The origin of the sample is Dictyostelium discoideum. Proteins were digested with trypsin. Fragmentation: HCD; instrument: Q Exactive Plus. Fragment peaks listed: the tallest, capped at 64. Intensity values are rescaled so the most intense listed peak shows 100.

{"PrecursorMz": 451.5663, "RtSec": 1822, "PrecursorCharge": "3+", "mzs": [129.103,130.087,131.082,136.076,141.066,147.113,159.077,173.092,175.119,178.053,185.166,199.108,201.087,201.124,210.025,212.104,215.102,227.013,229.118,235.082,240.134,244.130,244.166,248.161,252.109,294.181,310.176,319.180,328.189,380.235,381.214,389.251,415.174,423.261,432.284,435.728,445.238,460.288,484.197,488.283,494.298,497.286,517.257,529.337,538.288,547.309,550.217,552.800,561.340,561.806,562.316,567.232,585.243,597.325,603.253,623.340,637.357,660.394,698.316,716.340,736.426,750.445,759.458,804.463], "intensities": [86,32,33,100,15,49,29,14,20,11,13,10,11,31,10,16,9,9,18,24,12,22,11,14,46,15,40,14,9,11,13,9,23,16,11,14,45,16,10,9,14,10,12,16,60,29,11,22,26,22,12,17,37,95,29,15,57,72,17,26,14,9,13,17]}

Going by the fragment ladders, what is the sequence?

The precursor at m/z 451.5663 with charge 3+ has a neutral mass of 1351.677 Da.

Reading from the C-terminal end, the y series starts at water plus a proton (19.018):
y1 147.113: +128.095 = K
y2 310.176: +163.063 = Y
y3 423.261: +113.085 = L/I
y4 538.288: +115.027 = D
y5 637.357: +99.069 = V
y6 750.445: +113.088 = L/I
Last y -> MH+ (whole peptide): 602.24 = a gap (residues unknown)

b ions: N-terminus first, starting mass one proton (1.007):
b2 252.109: +251.102 = a gap that may be H + N (this step gives no order)
b3 415.174: +163.065 = Y
b5 603.253: +188.079 = a gap that may be G + M, or S + T (this step gives no order)
b6 716.340: +113.087 = L/I

Sequence with mass gaps: [251.102]Y[188.079]LVDLYK. Each L may be isoleucine.

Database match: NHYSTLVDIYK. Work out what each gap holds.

The gap of 251.102 is NH, calculated 251.102.
The gap of 188.079 is ST, calculated 188.080.
Calculated mass 1351.677 Da; observed 1351.677 Da.

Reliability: near certain
What each peak is: y1-H2O = 129.103, y1-NH3 = 130.087, Imm-Y = 136.076, y1 = 147.113, b2-NH3 = 235.082, b2 = 252.109, y2 = 310.176, y5^2+ = 319.180, internal LVD = 328.189, b3 = 415.174, y3 = 423.261, b4-H2O = 484.197, y4 = 538.288, b5-H2O = 585.243, b5 = 603.253, y5 = 637.357, b6 = 716.340, y6 = 750.445
Probably co-isolated: SGVIDALTK/2 at m/z 452.26, with b3 = 244.130, y2 = 248.161, y4 = 432.284, y5 = 547.309, y6 = 660.394, y7 = 759.458